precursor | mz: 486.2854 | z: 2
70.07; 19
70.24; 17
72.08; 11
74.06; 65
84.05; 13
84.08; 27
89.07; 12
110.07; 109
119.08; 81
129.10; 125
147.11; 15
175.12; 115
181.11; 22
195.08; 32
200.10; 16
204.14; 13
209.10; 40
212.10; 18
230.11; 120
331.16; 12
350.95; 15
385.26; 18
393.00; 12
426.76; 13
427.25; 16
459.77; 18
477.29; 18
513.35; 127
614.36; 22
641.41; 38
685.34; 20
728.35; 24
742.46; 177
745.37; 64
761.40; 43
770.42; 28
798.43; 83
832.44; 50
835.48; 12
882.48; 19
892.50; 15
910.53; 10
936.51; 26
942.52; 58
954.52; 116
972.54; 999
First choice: TQTQPLRK
Certainty: 0.95
Modifications: none
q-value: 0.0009
Precursor neutral mass: 970.556 Da
Marked peaks: {"70.07": "imm(P)", "74.06": "a1", "84.05": "imm(Q-NH3)", "84.08": "imm(K-NH3)", "129.10": "y1-H2O", "147.11": "y1", "212.10": "b2-H2O", "230.11": "b2", "331.16": "b3", "426.76": "y7-H2O++", "427.25": "y7-NH3++", "477.29": "precursor-H2O++", "513.35": "y4", "641.41": "y5", "742.46": "y6"}

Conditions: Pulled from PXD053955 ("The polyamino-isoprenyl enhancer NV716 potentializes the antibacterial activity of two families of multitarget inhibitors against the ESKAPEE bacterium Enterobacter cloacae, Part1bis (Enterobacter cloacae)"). Derived from Enterobacter cloacae. Sample conditions: strain: ATCC 23355; material: cell lysate; extract: streptavidin enrichment of click-labelled proteins. Cleavage enzyme: trypsin. Note that the instrument was Q Exactive Plus. Where isotope peaks gave a fragment's charge, it was converted to its singly charged m/z.